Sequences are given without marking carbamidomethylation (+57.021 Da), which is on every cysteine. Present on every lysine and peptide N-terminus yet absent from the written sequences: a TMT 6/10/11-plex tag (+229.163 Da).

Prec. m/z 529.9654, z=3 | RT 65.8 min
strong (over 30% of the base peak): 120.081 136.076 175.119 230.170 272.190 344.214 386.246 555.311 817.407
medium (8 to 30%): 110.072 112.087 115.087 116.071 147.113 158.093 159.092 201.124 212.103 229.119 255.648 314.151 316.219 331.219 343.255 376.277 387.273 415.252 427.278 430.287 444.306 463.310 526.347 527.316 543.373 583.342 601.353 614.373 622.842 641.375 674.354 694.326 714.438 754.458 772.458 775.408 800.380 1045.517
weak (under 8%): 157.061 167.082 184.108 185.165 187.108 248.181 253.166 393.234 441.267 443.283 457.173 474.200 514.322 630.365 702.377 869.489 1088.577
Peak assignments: R-NH3 immonium = 112.087 | F immonium = 120.081 | y1-NH3 = 158.093 | y1 = 175.119 | internal PN-CO = 184.108 | internal DL-CO = 201.124 | internal PN = 212.103 | internal DL = 229.119 | cleaved tag = 230.170 | y4²⁺ = 272.190 | a1 = 316.219 | y2 = 331.219 | b1 = 344.214 | y6²⁺ = 386.246 | y3-NH3 = 427.278 | b2 = 441.267 | y3 = 444.306 | internal PNFD = 474.200 | y4-NH3 = 526.347 | a3 = 527.316 | y4 = 543.373 | b3 = 555.311 | y10²⁺ = 622.842 | y5-NH3 = 641.375 | b4 = 702.377 | y6-NH3 = 754.458 | b5-NH3 = 800.380 | b5 = 817.407 | y7-NH3 = 869.489 | b7 = 1045.517
Ranking:
- NPNFDLDVLRR, very strong
Molecular formula: C67[13C]4H115N20[15N]O20 | Calculated mass: 1586.8732 Da | Mass error: +0.7 ppm | Backbone bonds with an ion: 9 of 10 | Order taken from the database: L6-D7

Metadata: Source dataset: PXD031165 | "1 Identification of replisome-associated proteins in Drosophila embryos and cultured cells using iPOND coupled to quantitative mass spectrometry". Source organism: Drosophila melanogaster. The sample: extract: iPOND streptavidin pull-down of EdU-labelled nascent chromatin; multiplexed conditions: EdU pulse and thymidine chase replicates. The proteins underwent trypsin digestion. Fragmentation by HCD.